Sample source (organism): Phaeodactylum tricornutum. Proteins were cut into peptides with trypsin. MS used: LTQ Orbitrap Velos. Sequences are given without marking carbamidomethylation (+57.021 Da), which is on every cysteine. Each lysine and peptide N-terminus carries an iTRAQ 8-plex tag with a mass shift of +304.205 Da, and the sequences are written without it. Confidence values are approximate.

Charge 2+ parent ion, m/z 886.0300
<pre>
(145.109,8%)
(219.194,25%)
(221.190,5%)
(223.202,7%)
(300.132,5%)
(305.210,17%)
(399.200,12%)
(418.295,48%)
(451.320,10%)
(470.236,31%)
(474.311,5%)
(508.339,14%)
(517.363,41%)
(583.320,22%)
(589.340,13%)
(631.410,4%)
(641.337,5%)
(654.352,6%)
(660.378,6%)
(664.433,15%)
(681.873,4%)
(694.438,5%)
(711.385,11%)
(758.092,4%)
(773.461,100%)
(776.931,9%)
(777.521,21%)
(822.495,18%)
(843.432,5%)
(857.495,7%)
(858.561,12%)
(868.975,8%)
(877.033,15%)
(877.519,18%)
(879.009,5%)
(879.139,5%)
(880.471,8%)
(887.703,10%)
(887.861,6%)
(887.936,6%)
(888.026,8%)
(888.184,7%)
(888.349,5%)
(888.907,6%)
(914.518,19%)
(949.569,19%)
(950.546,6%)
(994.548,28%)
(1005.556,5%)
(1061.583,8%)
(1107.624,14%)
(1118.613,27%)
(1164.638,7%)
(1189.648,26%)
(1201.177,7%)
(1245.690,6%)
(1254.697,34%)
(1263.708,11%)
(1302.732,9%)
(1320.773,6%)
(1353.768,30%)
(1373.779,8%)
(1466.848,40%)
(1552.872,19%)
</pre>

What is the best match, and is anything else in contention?
LVFLGDQSVGK (0.99)

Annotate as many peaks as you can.
m/z 451.320: y1
m/z 508.339: y2
m/z 694.438: y4
m/z 822.495: y5
m/z 994.548: y7
m/z 1107.624: y8
m/z 1254.697: y9
m/z 1353.768: y10
m/z 418.295: b1
m/z 517.363: b2
m/z 664.433: b3
m/z 777.521: b4
m/z 949.569: b6
m/z 1164.638: b8
m/z 1263.708: b9
m/z 1302.732: b10-H2O
m/z 877.033: precursor-H2O²⁺
m/z 877.519: precursor-NH3²⁺
m/z 305.210: cleaved tag